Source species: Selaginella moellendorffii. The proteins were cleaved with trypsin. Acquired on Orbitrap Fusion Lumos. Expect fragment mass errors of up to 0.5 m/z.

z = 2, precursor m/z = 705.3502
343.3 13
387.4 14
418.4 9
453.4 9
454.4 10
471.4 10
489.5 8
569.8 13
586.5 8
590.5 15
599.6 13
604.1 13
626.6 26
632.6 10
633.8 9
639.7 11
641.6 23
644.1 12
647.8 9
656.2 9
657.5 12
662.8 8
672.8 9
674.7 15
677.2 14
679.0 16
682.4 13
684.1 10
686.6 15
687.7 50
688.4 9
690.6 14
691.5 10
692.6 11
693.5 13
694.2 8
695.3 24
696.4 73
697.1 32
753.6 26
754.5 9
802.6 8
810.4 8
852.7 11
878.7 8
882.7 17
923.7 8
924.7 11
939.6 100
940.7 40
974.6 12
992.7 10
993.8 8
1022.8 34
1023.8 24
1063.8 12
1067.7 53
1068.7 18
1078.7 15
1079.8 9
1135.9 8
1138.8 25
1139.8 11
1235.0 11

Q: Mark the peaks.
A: 418.4 y4, 489.5 y5 +A, 590.5 y6 +T, 753.6 y7 +Y, 882.7 y8 +E, 939.6 y9 +G, 1067.7 y10 +Q, 1138.8 y11 +A, 626.6 y12²⁺ +L, 677.2 y13²⁺ +T, 343.3 b4, 471.4 b5 +Q, 657.5 b7 +GE, 992.7 b10 +YTA, 1063.8 b11 +A, 453.4 b5-H2O, 454.4 b5-NH3, 802.6 b8-H2O, 974.6 b10-H2O, 696.4 precursor-H2O²⁺, 754.5 y7 isotope, 940.7 y9 isotope, 993.8 b10 isotope, 1068.7 y10 isotope, 1139.8 y11 isotope

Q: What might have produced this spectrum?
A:
- GTLAQGEYTAAAEK	99%

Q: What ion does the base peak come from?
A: m/z 939.6 is assigned as y9, that is, the last 9 residues (GEYTAAAEK), charge 1+.

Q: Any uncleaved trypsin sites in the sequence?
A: Zero.

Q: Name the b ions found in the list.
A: b4, b5, b7, b10 and b11.

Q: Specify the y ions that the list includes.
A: y4, y5, y6, y7, y8, y9, y10, y11, y12 and y13.